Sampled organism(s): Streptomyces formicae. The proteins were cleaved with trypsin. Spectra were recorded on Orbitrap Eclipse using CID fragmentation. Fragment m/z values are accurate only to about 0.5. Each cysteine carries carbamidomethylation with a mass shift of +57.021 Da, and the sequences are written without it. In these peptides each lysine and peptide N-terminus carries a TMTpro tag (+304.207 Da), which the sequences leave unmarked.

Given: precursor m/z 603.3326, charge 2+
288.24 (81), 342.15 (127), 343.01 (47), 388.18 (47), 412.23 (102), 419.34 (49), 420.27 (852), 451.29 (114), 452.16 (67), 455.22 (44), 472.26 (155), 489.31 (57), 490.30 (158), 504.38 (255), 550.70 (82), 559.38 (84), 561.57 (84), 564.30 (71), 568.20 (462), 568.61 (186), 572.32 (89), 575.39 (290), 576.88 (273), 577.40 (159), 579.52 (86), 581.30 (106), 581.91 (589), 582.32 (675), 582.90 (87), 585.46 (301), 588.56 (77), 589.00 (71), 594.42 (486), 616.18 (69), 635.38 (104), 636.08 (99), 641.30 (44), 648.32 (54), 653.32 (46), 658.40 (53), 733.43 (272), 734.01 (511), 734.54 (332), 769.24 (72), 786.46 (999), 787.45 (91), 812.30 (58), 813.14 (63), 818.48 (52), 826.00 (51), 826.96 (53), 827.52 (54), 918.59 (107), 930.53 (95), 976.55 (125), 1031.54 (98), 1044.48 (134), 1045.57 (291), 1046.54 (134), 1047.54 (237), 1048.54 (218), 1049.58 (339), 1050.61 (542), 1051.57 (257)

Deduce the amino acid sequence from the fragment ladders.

The neutral mass calculated from the precursor m/z 603.3326 and charge 2+ is 1204.651 Da.

The y ions, taken from the C-terminus, build up from water plus a proton (19.018):
y ion 472.26: +453.24 = an unassigned stretch
y ion 658.40: +186.14 = W
y ion 786.46: +128.06 = Q
Between the last y ion and the whole peptide (MH+): 419.20 = D with the terminal +304.21

Starting from a proton (1.007), the b series reads from the N-terminus:
b1 420.27: +419.26 = D with the terminal +304.21
b3 734.54: +314.27 = a gap that fits Q + W (order open)
b5 930.53: +195.99 = a gap that fits P + V (order open)
b6 1031.54: +101.01 = T
Last b ion to MH+ minus water: 156.11 = R

From these steps alone: DQW[195.99]TR.

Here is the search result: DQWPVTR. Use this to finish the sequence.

- PV: calculated 196.121, observed 195.99
Whole peptide: calculated 1204.653 Da, measured 1204.651.

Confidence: 0.98
Fragment assignments: b1 420.27, y4-NH3 455.22, y4 472.26, precursor-H2O²⁺ 594.42, y5-NH3 641.30, y5 658.40, b3 734.54, y6 786.46, y6 isotope 787.45, b5 930.53, b6 1031.54